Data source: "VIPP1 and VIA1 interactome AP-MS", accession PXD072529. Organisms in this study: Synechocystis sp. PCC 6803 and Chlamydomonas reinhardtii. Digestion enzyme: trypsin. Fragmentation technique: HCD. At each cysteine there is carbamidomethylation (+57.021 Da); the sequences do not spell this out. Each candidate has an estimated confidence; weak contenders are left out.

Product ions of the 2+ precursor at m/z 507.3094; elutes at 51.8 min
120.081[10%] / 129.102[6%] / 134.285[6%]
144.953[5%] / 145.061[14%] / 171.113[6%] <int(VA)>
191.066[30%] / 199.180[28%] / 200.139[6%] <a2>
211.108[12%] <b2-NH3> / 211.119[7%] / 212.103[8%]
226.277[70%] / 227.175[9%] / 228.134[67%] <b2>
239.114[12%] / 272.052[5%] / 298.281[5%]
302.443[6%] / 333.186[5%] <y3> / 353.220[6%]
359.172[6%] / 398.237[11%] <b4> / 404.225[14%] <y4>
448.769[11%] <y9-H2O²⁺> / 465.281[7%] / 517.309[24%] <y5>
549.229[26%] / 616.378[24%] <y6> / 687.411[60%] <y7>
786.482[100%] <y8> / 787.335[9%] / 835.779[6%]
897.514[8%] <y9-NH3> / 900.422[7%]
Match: VQVAVLASAR
Confidence: 99%
Alternative assignments: nothing close
Modified residues: none
Calculated mass: 1012.6029 Da
Mass error: +1.3 ppm
Cleavages seen: 6 of 9
Residues whose order the peaks leave open: V1-Q2, S8-R10